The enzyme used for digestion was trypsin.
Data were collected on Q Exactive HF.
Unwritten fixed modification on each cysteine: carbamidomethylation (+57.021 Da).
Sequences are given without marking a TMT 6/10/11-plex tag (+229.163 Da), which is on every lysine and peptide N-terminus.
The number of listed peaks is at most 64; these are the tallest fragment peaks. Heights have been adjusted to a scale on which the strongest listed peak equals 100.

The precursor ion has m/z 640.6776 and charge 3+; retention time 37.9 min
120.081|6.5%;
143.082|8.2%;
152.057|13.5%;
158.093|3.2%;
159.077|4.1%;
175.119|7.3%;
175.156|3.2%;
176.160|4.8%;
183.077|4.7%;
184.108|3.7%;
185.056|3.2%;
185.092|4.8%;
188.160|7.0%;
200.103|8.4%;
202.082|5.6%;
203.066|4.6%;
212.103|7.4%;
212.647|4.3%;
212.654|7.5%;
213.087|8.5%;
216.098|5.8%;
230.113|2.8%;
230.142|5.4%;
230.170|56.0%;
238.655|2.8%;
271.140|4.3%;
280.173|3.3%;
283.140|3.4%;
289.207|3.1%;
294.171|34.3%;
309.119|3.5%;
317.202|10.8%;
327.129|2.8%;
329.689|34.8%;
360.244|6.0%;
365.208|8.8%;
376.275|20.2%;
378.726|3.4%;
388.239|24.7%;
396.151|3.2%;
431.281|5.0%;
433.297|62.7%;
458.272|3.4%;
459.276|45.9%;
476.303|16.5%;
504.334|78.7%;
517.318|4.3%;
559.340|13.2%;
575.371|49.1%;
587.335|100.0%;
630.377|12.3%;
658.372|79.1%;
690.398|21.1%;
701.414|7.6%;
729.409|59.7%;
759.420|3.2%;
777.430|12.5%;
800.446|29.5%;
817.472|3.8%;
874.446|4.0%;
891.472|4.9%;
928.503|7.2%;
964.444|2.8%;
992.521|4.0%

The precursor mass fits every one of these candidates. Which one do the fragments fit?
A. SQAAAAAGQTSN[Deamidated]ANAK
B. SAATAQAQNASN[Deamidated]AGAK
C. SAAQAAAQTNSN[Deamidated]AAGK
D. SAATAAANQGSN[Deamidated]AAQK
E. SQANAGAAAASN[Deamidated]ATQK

Pick C, SAAQAAAQTNSN[Deamidated]AAGK. Per candidate, the matched b and y ions number 6 for A, 9 for B, 16 for C, 6 for D and 3 for E.

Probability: 99%
Peak assignments: 376.275 is y1, 433.297 is y2, 504.334 is y3, 575.371 is y4, 690.398 is y5, 777.430 is y6, 891.472 is y7, 992.521 is y8, 317.202 is b1, 388.239 is b2, 459.276 is b3, 587.335 is b4, 658.372 is b5, 729.409 is b6, 800.446 is b7, 928.503 is b8, 759.420 is y6-H2O, 874.446 is y7-NH3, 289.207 is a1, 360.244 is a2, 431.281 is a3, 559.340 is a4, 630.377 is a5, 701.414 is a6, 143.082 is int. AA, 185.056 is int. SN[Deamidated]-H2O, 200.103 is int. AQ, 202.082 is int. NS, 203.066 is int. SN[Deamidated], 212.103 is int. QT-H2O, 216.098 is int. TN, 230.113 is int. QT, 271.140 is int. AAQ, 230.170 is cleaved tag